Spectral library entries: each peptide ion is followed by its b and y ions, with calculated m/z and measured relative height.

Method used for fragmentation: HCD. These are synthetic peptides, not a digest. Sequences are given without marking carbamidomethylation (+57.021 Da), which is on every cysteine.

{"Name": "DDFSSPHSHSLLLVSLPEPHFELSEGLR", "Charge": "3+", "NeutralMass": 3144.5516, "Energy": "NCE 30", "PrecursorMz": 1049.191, "m_z": [175.119,288.203,345.224,378.130,474.267,544.280,549.218,561.299,592.807,605.760,662.302,674.383,705.854,718.844,762.396,768.378,805.912,811.894,873.337,950.494,1137.118,1184.606,1210.512,1236.595,1297.690,1313.648,1323.596,1410.701,1436.680,1535.749,1610.817], "intensity": [0.12,0.02,0.05,0.04,0.03,0.19,0.14,0.03,0.71,0.38,0.90,0.11,0.51,0.45,0.08,0.15,0.05,0.15,0.03,0.32,0.04,0.47,0.12,0.04,0.04,0.10,0.18,1.00,0.07,0.05,0.11], "ion": ["y1","y2","y3","b3","y4","y9++","b10++","y5","y10++","b11++","b12++","y6","y12++","b13++","y13++","b14++","y14++","b15++","b8","y8","y20++","y10","b11","b22++","y23++","y11","b12","y12","b13","b14","y14"]}

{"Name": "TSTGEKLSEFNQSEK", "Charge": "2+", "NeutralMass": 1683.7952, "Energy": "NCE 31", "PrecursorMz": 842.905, "m_z": [147.113,189.087,276.155,290.135,347.156,363.187,467.230,476.199,491.246,597.786,604.294,605.289,605.309,661.815,669.830,698.341,705.331,717.378,748.865,752.357,769.852,792.381,804.410,881.400,933.452,968.432,1080.521,1081.516,1194.564,1209.611,1322.622,1338.654,1395.675,1496.723,1538.697], "intensity": [0.25,0.14,0.15,0.03,0.08,0.40,0.01,0.21,0.14,0.04,0.15,0.43,0.43,0.06,0.06,0.27,0.10,0.44,0.62,0.39,0.02,0.33,0.12,0.23,0.15,1.00,0.11,0.89,0.11,0.39,0.09,0.08,0.16,0.08,0.09], "ion": ["y1","b2","y2","b3","b4","y3","b9++","b5","y4","b11++","b6","y5","y10++","b12++","y11++","y12++","b13++","b7","y13++","y6","b14++","y14++","b8","y7","b9","y8","b10","y9","b11","y10","b12","y11","y12","y13","b14"]}

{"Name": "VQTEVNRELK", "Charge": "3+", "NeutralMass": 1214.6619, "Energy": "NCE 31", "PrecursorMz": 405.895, "m_z": [147.113,228.134,260.197,329.182,330.195,379.730,389.239,444.251,494.775,545.341,558.804,659.383,758.452,887.495,988.542], "intensity": [0.51,0.27,0.46,0.01,0.03,0.23,0.01,0.20,1.00,0.11,0.18,0.56,0.78,0.35,0.11], "ion": ["y1","b2","y2","b3","y5++","y6++","y3","y7++","y8++","y4","y9++","y5","y6","y7","y8"]}

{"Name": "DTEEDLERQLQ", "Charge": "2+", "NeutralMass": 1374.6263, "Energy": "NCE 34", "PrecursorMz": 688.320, "m_z": [147.076,217.082,260.160,346.124,388.219,475.167,494.715,544.320,590.194,673.363,703.278,786.447,901.474,988.422,1030.516,1116.480,1159.559,1229.564], "intensity": [1.00,0.44,0.26,0.18,0.03,0.10,0.05,0.58,0.10,0.70,0.04,0.64,0.97,0.28,0.77,0.38,0.31,0.19], "ion": ["y1","b2","y2","b3","y3","b4","b8++","y4","b5","y5","b6","y6","y7","b8","y8","b9","y9","b10"]}

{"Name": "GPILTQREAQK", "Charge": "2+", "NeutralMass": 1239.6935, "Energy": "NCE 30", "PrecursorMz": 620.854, "m_z": [147.113,155.081,268.166,275.171,346.208,381.250,430.733,448.253,475.251,482.297,483.772,487.275,543.817,547.801,592.343,610.356,631.352,759.411,766.457,860.458,895.500,966.537,973.543,1086.627,1094.595], "intensity": [0.27,0.66,0.70,0.10,0.13,0.14,0.04,0.04,0.05,0.05,0.04,0.34,0.05,0.09,0.18,0.01,0.14,0.24,0.06,1.00,0.15,0.33,0.79,0.22,0.39], "ion": ["y1","b2","b3","y2","y3","b4","y7++","b8++","y4","b5","b9++","y8++","y9++","b10++","y10++","b6","y5","y6","b7","y7","b8","b9","y8","y9","b10"]}

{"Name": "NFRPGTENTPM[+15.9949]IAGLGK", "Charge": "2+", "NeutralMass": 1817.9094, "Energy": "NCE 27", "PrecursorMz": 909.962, "m_z": [147.113,204.134,317.218,374.240,418.220,445.277,631.285,687.827,723.346,751.856,802.449,836.909,916.427,1017.475,1261.563,1401.704,1445.684,1615.790], "intensity": [0.28,0.77,0.21,0.84,0.63,0.71,0.34,0.32,0.42,0.32,0.28,0.26,0.23,1.00,0.24,0.37,0.37,0.50], "ion": ["y1","y2","y3","y4","b3","y5","b11++","b12++","b13++","b14++","y8","b16++","b8","b9","b11","y14","b13","b15"]}

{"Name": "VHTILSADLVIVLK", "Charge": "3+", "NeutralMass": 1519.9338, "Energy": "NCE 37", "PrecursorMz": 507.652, "m_z": [147.113,237.135,260.197,326.195,338.182,359.265,361.713,451.266,472.349,564.350,571.418,651.382,684.502,722.420,799.529,837.446,870.566,950.531,957.598,1049.599], "intensity": [0.72,0.93,1.00,0.04,0.86,0.67,0.03,0.48,0.97,0.44,0.99,0.18,0.32,0.03,0.32,0.61,0.04,0.11,0.04,0.02], "ion": ["y1","b2","y2","b6++","b3","y3","b7++","b4","y4","b5","y5","b6","y6","b7","y7","b8","y8","b9","y9","b10"]}

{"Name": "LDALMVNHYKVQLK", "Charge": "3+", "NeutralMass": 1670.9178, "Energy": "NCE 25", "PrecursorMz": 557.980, "m_z": [147.113,229.118,260.197,300.155,515.296,564.830,630.350,686.892,706.871,722.411,757.391,779.924], "intensity": [0.11,0.40,0.05,0.22,0.04,0.21,0.62,0.35,0.09,1.00,0.11,0.70], "ion": ["y1","b2","y2","b3","y8++","y9++","y10++","y11++","b12++","y12++","b7","y13++"]}